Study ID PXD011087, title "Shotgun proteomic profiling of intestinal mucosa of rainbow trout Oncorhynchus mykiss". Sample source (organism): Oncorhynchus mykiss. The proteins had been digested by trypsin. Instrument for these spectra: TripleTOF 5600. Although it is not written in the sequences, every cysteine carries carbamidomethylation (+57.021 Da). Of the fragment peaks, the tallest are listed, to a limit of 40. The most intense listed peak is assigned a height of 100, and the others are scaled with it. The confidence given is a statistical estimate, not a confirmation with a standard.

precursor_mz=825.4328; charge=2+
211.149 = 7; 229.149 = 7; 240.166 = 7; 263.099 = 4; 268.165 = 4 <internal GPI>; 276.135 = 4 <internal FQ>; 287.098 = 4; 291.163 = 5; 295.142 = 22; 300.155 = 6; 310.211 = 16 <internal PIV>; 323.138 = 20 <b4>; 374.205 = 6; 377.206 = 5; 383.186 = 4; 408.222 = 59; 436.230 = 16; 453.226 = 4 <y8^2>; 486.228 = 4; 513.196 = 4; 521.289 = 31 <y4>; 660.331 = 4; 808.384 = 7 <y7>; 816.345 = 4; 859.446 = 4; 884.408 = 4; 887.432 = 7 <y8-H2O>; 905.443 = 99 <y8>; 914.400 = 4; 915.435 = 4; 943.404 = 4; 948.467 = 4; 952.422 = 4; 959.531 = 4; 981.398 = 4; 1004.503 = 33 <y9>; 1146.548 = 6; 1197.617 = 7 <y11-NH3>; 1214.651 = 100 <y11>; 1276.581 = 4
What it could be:
1. [-17.0265]-QGGPIPIVPTADFQAR - 0.90
Modifications: cyclisation to pyroglutamate on the N-terminus
Theoretical neutral mass: 1648.8573 Da
Intensity explained: 60%
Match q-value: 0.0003
Precursor neutral mass: 1648.851 Da
Residues whose order the peaks leave open: Q1-P4, P6-I7, T10-D12, F13-R16